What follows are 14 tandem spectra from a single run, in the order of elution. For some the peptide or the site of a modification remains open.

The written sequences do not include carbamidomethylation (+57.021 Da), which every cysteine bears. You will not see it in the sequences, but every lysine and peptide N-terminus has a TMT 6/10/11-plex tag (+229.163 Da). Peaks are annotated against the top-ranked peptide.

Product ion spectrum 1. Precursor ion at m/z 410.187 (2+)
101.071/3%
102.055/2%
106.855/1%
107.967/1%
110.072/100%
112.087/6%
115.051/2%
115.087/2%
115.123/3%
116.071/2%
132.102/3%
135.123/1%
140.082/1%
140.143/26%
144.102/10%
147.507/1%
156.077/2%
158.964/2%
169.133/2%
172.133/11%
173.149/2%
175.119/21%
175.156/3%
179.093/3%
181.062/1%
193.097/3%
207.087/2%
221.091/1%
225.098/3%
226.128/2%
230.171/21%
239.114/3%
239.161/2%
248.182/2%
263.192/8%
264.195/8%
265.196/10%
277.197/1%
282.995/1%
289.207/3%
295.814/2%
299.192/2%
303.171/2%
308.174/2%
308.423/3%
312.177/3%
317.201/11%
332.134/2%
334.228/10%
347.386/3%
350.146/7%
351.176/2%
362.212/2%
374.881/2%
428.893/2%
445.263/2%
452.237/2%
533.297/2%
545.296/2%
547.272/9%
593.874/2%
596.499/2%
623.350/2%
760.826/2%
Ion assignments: -
What it could be: unassigned

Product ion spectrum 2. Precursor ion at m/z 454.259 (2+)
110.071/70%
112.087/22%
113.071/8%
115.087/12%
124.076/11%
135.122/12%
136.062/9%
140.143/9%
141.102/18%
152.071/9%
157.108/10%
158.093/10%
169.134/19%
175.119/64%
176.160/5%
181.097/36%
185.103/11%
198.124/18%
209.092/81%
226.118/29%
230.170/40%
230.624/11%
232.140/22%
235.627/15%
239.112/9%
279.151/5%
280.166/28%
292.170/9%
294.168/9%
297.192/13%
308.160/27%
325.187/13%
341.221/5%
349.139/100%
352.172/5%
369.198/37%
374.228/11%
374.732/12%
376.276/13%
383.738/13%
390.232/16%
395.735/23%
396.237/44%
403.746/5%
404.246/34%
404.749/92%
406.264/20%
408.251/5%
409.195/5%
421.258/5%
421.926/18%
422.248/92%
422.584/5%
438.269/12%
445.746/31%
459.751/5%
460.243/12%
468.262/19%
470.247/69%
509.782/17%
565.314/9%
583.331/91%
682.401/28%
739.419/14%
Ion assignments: -
What it could be: unknown

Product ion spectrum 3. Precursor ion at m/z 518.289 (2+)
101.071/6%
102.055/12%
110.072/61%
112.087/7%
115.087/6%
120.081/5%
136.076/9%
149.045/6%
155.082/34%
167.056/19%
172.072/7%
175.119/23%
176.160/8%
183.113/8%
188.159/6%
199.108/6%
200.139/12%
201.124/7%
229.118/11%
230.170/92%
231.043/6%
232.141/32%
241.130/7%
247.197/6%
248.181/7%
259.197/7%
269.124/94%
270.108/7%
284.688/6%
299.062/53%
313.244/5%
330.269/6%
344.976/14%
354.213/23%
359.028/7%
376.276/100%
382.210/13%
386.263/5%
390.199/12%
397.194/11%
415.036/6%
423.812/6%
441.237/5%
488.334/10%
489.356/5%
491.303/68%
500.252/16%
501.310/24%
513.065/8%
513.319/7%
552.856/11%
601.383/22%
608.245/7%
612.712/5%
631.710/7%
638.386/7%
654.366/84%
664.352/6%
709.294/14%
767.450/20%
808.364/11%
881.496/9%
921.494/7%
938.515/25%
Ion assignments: -
What it could be: unknown

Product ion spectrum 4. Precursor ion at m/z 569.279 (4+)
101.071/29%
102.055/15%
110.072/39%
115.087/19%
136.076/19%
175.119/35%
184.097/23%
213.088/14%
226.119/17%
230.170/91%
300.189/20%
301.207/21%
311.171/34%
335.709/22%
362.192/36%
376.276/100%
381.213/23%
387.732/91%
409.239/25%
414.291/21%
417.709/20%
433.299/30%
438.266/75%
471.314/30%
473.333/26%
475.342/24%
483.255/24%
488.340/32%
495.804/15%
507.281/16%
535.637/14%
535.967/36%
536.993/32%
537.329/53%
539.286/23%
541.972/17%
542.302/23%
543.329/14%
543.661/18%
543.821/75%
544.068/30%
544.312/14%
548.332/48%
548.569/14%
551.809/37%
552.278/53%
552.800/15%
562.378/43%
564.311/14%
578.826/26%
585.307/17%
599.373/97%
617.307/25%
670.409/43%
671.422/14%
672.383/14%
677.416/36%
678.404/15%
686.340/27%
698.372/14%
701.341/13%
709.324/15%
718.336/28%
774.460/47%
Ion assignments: 175.12 y1 +R | 539.29 y7^2 | 301.21 b1 +A | 414.29 b2 +L | 471.31 b3 +G | 599.37 b4 +Q | 670.41 b5 +A | 507.28 y7-CH4SO^2 | 617.31 y9-H3PO4^2 | 718.34 y11-H3PO4^2 | 101.07 imm(Q) | 102.06 imm(E) | 230.17 intact tag
What it could be:
1. ALGQAASDS[Phospho]SGPEDM[Oxidation]KR (tentative, 55%)
2. ALGQAASDSS[Phospho]GPEDM[Oxidation]KR (speculative, 35%)
3. ALGQAAS[Phospho]DSSGPEDM[Oxidation]KR (speculative, 5%)
Protein's organism: Mus musculus

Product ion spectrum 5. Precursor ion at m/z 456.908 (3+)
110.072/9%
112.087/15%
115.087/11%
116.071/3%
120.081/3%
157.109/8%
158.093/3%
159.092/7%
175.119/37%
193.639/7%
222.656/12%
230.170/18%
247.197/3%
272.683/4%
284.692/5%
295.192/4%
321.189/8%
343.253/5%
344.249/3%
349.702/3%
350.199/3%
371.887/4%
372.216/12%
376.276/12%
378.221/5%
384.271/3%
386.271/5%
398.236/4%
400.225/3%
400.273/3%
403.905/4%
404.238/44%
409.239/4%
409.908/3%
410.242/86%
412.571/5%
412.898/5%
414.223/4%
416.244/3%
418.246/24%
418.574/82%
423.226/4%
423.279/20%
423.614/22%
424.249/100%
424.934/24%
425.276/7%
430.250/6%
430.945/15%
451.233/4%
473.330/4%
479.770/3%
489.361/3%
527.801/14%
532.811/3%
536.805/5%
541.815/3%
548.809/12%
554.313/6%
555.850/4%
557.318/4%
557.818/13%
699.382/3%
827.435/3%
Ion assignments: -
What it could be: unknown

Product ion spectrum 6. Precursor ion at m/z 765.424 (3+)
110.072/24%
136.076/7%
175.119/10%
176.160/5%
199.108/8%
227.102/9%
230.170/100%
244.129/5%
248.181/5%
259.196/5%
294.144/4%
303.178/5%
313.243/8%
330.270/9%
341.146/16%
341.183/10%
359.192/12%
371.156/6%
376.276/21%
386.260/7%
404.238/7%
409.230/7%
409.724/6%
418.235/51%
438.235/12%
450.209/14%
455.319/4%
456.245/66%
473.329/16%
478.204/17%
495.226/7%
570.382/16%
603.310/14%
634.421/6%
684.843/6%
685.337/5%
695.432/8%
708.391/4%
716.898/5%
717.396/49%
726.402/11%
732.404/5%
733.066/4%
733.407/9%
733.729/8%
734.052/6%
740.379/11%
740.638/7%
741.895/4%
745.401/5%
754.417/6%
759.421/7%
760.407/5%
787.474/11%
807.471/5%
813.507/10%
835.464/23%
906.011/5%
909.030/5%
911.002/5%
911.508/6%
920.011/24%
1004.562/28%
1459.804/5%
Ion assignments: -
What it could be: not identified

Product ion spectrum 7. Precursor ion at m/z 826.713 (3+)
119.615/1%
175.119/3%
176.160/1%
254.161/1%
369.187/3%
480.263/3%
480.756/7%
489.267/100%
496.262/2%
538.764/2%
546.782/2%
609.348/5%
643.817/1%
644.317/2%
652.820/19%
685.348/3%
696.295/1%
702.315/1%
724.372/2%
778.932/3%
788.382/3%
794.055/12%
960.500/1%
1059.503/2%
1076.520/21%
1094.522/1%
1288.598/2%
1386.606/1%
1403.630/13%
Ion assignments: 175.12 y1 +R | 496.26 y4 +PHS | 609.35 y5 +L | 724.37 y6 +D | 489.27 y8^2 +PR | 546.78 y9^2 +D | 652.82 y11^2 +PD | 960.50 y8-NH3 | 480.26 y8-H2O^2 | 480.76 y8-NH3^2 | 643.82 y11-H2O^2 | 685.35 b4-H3PO4 | 1076.52 b7-H3PO4 | 538.76 b7-H3PO4^2 | 1288.60 b9-H3PO4 | 1403.63 b10-H3PO4 | 702.32 b10-H3PO4^2 | 794.06 precursor-H3PO4^3 | 254.16 int PR | 369.19 int DPR | 696.30 int PDDPRD | 644.32 y11-H2O^2 isotope
What it could be:
1. S[Phospho]RDDLYDPDDPRDLPHSR (good, 90%)
Calculated mass: 2477.1175 Da; Intensity explained: 95%; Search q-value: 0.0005; Protein's organism: Mus musculus

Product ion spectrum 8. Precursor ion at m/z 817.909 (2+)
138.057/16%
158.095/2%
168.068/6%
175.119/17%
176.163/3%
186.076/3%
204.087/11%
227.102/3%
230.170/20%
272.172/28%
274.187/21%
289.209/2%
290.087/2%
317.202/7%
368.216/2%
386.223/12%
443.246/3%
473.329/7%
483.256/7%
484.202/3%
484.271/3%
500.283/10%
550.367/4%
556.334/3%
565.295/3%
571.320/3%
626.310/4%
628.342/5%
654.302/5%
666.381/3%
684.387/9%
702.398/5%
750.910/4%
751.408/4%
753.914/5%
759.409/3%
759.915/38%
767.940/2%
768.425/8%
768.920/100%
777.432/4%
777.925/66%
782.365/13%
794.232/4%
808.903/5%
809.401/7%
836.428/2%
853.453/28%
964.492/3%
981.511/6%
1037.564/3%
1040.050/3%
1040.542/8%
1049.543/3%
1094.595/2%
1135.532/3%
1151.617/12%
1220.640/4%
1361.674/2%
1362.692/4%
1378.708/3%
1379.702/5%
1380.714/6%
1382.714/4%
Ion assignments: 175.12 y1 +R | 274.19 y2 +V | 500.28 y4 +PE | 571.32 y5 +A | 628.34 y6 +G | 853.45 y8 +PQ | 981.51 y9 +Q | 1094.60 y10 +L | 1151.62 y11 +G | 317.20 b1 +S | 484.20 b2 +S[Phospho] | 654.30 b4 +GL | 782.37 b5 +Q | 1135.53 b9 | 158.10 y1-NH3 | 483.26 y4-NH3 | 836.43 y8-NH3 | 964.49 y9-NH3 | 1220.64 y12-H3PO4 | 386.22 b2-H3PO4 | 443.25 b3-H3PO4 | 556.33 b4-H3PO4 | 684.39 b5-H3PO4 | 1037.56 b9-H3PO4 | 289.21 a1 | 626.31 a4 | 768.92 precursor-H3PO4^2 | 808.90 precursor-H2O^2 | 809.40 precursor-NH3^2 | 227.10 int PE | 230.17 intact tag
What it could be:
1. SS[Phospho]GLQPQGAPEVR (firm, 99%)
Calculated mass: 1633.8028 Da; Intensity explained: 55%; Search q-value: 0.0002; Protein's organism: Mus musculus

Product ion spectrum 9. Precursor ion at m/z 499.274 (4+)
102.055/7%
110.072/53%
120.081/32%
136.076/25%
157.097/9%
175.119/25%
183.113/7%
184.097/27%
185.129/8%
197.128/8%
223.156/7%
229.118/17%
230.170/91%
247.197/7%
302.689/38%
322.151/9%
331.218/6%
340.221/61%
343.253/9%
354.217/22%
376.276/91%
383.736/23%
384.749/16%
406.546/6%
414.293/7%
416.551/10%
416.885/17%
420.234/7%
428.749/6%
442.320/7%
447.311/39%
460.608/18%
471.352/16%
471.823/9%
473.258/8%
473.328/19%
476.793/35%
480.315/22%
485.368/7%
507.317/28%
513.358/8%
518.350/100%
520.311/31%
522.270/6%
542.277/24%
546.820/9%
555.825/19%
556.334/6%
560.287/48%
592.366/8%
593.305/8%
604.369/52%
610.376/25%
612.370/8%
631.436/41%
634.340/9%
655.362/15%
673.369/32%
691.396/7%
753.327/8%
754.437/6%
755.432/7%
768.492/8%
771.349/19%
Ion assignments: 376.28 y1 +K | 447.31 y2 +A | 518.35 y3 +A | 631.44 y4 +I | 768.49 y5 +H | 384.75 y5^2 | 476.79 y7^2 +PS | 520.31 y8^2 +S | 555.83 y9^2 +A | 612.37 y10^2 +L | 771.35 b5 | 546.82 y9-H2O^2 | 473.26 b3-H3PO4 | 560.29 b4-H3PO4 | 673.37 b5-H3PO4 | 185.13 int LA | 322.15 int PSH | 110.07 imm(H) | 230.17 intact tag
What it could be:
1. SSS[Phospho]SLLASPSHIAAK (tentative, 40%)
2. SS[Phospho]SSLLASPSHIAAK (speculative, 35%)
3. S[Phospho]SSSLLASPSHIAAK (speculative, 15%)
4. SSSS[Phospho]LLASPSHIAAK (speculative, 5%)
Protein's organism: Mus musculus

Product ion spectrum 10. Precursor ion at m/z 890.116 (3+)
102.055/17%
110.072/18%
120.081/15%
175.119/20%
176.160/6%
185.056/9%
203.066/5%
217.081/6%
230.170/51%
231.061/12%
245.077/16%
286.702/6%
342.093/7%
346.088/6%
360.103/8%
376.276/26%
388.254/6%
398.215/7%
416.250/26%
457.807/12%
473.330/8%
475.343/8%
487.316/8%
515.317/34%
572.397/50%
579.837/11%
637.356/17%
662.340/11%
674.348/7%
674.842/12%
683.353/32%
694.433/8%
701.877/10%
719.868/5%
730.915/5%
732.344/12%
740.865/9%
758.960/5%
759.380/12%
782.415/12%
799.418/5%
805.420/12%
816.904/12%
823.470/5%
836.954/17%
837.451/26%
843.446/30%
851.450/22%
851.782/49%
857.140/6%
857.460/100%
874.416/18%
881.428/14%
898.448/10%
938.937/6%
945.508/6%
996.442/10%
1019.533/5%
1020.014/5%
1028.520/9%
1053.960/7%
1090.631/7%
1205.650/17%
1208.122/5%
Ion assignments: 175.12 y1 +R | 732.34 y12^2 | 416.25 b1 +W | 515.32 b2 +V | 1090.63 b7 | 1205.65 b8 +D | 730.92 b10^2 +VR | 836.95 b12^2 +PD | 398.22 y4-H2O | 683.35 y6-H2O | 898.45 y8-H3PO4 | 740.87 y13-H3PO4^2 | 1028.52 y18-H3PO4^2 | 388.25 a1 | 487.32 a2 | 857.46 precursor-H3PO4^3 | 102.06 imm(E) | 110.07 imm(H) | 230.17 intact tag | 837.45 b12^2 isotope
What it could be:
1. WVPLHLDDVRPDS[Phospho]QERPGSR (tentative, 50%)
2. WVPLHLDDVRPDSQERPGS[Phospho]R (tentative, 40%)
Protein's organism: Mus musculus

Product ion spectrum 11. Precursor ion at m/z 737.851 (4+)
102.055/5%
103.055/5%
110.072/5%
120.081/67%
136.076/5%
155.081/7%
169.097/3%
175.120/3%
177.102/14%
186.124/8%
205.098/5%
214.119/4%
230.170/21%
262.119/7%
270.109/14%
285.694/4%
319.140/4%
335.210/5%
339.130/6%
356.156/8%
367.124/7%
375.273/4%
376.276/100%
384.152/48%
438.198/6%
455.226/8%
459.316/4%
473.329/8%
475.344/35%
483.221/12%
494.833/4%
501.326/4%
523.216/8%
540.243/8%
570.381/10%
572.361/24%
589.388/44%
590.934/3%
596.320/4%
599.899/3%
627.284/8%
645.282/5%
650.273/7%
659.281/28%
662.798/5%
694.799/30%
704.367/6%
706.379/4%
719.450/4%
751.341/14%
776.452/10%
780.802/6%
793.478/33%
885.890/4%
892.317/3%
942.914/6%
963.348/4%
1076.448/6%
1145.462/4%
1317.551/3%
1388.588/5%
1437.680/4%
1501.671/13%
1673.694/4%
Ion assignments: -
What it could be: not identified

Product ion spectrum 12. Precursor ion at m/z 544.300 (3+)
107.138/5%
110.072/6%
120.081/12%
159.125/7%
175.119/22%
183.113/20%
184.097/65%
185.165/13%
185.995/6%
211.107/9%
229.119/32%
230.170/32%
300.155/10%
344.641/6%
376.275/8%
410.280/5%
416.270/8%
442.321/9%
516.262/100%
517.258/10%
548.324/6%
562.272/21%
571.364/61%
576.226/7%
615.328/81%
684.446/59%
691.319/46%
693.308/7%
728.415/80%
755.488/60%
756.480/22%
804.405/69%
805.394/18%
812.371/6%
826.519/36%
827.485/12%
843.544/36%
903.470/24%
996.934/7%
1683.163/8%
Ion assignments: 175.12 y1 +R | 562.27 y4 +CNL | 691.32 y5 +E | 804.41 y6 +I | 903.47 y7 +V | 516.26 b3 +GND | 615.33 b4 +V | 728.42 b5 +L | 827.49 b6 +V | 230.17 intact tag
What it could be:
1. GNDVLVIECNLR (firm, 98%)
Calculated mass: 1629.8711 Da; Intensity explained: 46%; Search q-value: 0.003; Protein's organism: Mus musculus

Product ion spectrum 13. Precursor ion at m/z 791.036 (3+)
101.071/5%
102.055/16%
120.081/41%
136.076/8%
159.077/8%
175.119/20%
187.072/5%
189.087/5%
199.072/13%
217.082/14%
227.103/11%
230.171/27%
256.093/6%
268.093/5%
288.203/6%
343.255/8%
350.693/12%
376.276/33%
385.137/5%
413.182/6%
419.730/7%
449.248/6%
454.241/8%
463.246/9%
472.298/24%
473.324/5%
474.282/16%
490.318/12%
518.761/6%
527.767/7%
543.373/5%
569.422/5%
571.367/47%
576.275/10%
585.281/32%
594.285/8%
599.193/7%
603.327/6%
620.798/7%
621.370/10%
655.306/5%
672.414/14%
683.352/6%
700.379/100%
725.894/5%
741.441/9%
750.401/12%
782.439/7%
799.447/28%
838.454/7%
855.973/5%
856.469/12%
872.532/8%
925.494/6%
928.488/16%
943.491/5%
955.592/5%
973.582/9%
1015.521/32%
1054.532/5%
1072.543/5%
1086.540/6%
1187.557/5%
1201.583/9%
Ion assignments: 175.12 y1 +R | 288.20 y2 +L | 474.28 y3 +W | 603.33 y4 +E | 700.38 y5 +P | 350.69 y5^2 | 799.45 y6 +V | 928.49 y7 +E | 1015.52 y8 +S | 1201.58 y10 +DA | 343.26 b1 +L | 472.30 b2 +E | 571.37 b3 +V | 672.41 b4 +T | 683.35 y5-NH3 | 741.44 b5-H3PO4 | 856.47 b6-H3PO4 | 943.49 b7-H3PO4 | 1072.54 b8-H3PO4 | 1187.56 b9-H3PO4 | 543.37 a3 | 159.08 int AS | 187.07 int DA | 189.09 int SE-CO | 199.07 int SE-H2O | 217.08 int SE | 227.10 int PE | 413.18 int PEW | 102.06 imm(E) | 230.17 intact tag
What it could be:
1. LEVTS[Phospho]DSEDASEVPEWLR (fair, 70%)
2. LEVTSDS[Phospho]EDASEVPEWLR (speculative, 30%)
Protein's organism: Mus musculus

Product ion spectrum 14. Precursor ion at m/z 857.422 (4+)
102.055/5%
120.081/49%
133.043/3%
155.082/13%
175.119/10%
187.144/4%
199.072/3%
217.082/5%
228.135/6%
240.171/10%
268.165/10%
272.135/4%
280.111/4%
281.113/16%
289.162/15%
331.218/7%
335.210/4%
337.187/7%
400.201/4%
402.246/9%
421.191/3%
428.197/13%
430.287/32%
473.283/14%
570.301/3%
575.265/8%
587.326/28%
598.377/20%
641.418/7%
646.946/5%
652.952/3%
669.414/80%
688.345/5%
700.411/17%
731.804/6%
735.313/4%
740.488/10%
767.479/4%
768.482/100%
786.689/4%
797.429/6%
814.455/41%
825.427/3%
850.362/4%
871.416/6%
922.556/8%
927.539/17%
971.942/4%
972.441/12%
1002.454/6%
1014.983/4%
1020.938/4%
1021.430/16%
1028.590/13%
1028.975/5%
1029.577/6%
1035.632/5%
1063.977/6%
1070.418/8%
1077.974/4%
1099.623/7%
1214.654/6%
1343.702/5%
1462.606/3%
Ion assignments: 175.12 y1 +R | 289.16 y2 +N | 402.25 y3 +I | 473.28 y4 +A | 587.33 y5 +N | 700.41 y6 +L | 814.46 y7 +N | 927.54 y8 +L | 1028.59 y9 +T | 1099.62 y10 +A | 1214.65 y11 +D | 1343.70 y12 +E | 331.22 b1 +T | 430.29 b2 +V | 598.38 b4 +PA | 669.41 b5 +A | 768.48 b6 +V | 922.56 b8 +PG | 1035.63 b9 +I | 272.14 y2-NH3 | 570.30 y5-NH3 | 797.43 y7-NH3 | 641.42 a5 | 740.49 a6 | 155.08 int PG | 199.07 int SE-H2O | 217.08 int SE | 228.14 int LN | 268.17 int VPA | 421.19 int ICF | 428.20 int PGIC | 575.27 int PGICF | 688.35 int PGICFL | 102.06 imm(E) | 120.08 imm(F) | 133.04 imm(C(cam))
What it could be:
1. TVPAAVPGICFLS[Phospho]GGMSEEDATLNLNAINR (tentative, 50%)
2. TVPAAVPGICFLSGGMS[Phospho]EEDATLNLNAINR (tentative, 50%)
Protein's organism: Mus musculus

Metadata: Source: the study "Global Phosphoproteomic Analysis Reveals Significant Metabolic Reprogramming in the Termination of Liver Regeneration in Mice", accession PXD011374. Sampled organism(s): Mus musculus. Experimental condition: material: liver; extract: phosphopeptides (IMAC enrichment). Peptides were produced with trypsin as the protease. Fragmentation was carried out by HCD, with Q Exactive Plus as the instrument.